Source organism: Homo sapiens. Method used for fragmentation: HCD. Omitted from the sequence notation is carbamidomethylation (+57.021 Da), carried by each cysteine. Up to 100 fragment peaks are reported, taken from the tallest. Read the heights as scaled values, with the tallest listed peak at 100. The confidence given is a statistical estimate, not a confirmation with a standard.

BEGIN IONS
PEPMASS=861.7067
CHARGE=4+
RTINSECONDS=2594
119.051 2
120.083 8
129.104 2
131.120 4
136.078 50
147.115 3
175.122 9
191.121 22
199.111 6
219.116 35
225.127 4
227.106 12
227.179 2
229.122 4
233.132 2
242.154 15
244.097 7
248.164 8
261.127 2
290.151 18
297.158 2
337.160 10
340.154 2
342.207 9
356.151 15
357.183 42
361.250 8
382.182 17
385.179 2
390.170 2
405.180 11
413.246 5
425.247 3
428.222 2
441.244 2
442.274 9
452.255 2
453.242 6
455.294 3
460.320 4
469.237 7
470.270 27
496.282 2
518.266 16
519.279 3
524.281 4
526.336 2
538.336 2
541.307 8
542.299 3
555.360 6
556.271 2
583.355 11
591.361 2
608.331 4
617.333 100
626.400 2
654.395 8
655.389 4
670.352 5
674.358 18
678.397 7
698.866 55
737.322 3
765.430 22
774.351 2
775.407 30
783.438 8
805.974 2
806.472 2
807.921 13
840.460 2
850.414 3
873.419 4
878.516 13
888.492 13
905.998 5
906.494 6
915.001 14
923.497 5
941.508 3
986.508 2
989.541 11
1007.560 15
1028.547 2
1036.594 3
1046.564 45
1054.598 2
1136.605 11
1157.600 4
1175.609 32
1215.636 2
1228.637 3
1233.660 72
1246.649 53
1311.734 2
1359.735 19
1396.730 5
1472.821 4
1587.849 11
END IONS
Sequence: NEGGKPKVLVSYKGENKAFYPEEISSMVLTK at M+1
How sure: 0.60
Alternatives: NEGGKPKVLVSYKGEN[Deamidated]KAFYPEEISSMVLTK (prob. 0.25)
The 1 Da shift has two readings: isotope or deamidation.
Annotated peaks, assuming the first: 120.083 = F immonium | 129.104 = y1-H2O | 136.078 = Y immonium | 147.115 = y1 | 244.097 = b2 | 248.164 = y2 | 356.151 = int(PEE) | 361.250 = y3 | 382.182 = int(AFY) | 390.170 = int(YPE) | 460.320 = y4 | 469.237 = int(PEEI) | 556.271 = int(PEEIS) | 591.361 = y5 | 608.331 = y11-H2O^2 | 617.333 = y11^2 | 678.397 = y6 | 698.866 = y12^2 | 765.430 = y7 | 807.921 = y14^2 | 878.516 = y8 | 906.494 = b17-NH3^2 | 989.541 = y9-H2O | 1007.560 = y9 | 1136.605 = y10 | 1233.660 = y11 | 1396.730 = y12